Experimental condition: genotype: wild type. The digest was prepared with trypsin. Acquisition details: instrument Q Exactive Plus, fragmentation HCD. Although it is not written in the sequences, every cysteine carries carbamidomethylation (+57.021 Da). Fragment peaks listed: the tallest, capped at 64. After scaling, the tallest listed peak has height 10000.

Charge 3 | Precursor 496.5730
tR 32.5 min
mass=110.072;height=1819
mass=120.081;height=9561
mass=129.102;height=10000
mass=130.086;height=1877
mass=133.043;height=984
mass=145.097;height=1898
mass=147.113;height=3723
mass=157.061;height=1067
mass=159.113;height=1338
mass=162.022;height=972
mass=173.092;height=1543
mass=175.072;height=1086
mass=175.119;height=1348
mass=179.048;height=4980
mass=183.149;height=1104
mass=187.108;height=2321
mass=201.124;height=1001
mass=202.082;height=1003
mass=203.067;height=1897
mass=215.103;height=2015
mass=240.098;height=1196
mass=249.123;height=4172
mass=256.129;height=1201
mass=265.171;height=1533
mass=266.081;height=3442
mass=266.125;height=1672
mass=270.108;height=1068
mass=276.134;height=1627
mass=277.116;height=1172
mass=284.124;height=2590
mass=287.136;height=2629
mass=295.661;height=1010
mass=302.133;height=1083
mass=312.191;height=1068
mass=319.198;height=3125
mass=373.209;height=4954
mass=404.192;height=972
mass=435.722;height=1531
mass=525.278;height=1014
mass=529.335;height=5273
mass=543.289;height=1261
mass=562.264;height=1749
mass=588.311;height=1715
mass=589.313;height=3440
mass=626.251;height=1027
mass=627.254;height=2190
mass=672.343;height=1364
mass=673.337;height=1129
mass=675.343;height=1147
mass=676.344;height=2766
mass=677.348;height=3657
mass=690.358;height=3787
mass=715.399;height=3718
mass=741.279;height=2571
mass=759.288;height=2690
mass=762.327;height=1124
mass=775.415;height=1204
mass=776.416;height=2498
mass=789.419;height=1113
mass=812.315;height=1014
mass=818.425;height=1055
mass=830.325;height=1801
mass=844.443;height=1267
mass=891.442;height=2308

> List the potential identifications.
EDRNEDAEPITAK [99%]

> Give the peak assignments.
129.102 = y1-H2O | 130.086 = y1-NH3 | 147.113 = y1 | 201.124 = y2-NH3 | 265.171 = y5(2+) | 319.198 = y3 | 529.335 = y5 | 626.251 = b5-H2O | 741.279 = b6-H2O | 759.288 = b6 | 812.315 = b7-H2O | 830.325 = b7 | 844.443 = y8